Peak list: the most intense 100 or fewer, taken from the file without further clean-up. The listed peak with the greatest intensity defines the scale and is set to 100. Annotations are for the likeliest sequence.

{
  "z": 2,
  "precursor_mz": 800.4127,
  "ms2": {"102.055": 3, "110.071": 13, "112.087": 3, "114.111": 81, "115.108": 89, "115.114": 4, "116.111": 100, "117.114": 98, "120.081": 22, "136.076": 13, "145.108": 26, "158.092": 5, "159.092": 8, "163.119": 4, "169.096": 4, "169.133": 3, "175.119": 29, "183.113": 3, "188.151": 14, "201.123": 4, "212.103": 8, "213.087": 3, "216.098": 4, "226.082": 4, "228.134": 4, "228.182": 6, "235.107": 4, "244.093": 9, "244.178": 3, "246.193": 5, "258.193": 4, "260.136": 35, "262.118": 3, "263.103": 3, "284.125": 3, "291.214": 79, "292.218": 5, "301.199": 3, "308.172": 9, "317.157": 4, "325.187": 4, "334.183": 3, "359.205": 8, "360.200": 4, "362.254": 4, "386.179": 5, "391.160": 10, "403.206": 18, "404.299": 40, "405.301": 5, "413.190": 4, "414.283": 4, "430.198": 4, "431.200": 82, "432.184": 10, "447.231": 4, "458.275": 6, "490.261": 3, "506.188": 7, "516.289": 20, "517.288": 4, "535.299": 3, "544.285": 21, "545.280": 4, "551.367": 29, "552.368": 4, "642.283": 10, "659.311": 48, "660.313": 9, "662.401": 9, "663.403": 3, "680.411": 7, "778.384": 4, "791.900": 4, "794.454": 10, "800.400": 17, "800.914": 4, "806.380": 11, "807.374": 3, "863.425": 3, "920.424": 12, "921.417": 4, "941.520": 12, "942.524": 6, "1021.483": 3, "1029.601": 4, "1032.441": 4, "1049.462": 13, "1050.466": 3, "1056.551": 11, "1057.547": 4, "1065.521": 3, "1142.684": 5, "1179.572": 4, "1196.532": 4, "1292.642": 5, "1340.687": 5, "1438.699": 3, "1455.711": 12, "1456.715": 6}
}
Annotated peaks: 291.214: y1; 404.299: y2; 551.367: y3; 680.411: y4; 794.454: y5; 941.520: y6; 1056.551: y7; 1340.687: y10; 260.136: b1; 317.157: b2; 431.200: b3; 544.285: b4; 659.311: b5; 806.380: b6; 920.424: b7; 1049.462: b8; 1196.532: b9; 662.401: y4-H2O; 413.190: b3-H2O; 642.283: b5-NH3; 1032.441: b8-NH3; 403.206: a3; 516.289: a4; 778.384: a6; 791.900: precursor-NH3^2; 216.098: int. NE-CO; 226.082: int. NE-H2O; 228.134: int. NI; 235.107: int. DF-CO; 244.093: int. NE; 262.118: int. FN; 263.103: int. DF; 391.160: int. FNE; 506.188: int. DFNE; 102.055: imm. E; 120.081: imm. F; 145.108: cleaved tag; 114.111: tag reporter; 115.108: tag reporter; 115.114: tag reporter; 116.111: tag reporter; 117.114: tag reporter; 292.218: y1+i; 405.301: y2+i; 517.288: a4+i; 552.368: y3+i; 660.313: b5+i; 663.403: y4-H2O+i; 942.524: y6+i; 1050.466: b8+i; 1057.547: y7+i
Likeliest peptide: (itraq4)-DGNIDFNEFLK(itraq4), probability 99%
PTMs: an iTRAQ 4-plex tag on the N-terminus and an iTRAQ 4-plex tag on K11
Calculated mass: 1598.8184 Da
Backbone bonds with an ion: 10 of 10
From protein: Serine/threonine-protein phosphatase with EF-hands 1 (Ppef1, O35655)
Residues: 624-634
Order not shown by the fragments: none

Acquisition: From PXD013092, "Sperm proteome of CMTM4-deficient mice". The biological source of the sample is Mus musculus. Sample details: material: sperm; itraq mix: Cmtm4 knockout and wild type. Proteolysis: trypsin. Instrument used: Q Exactive.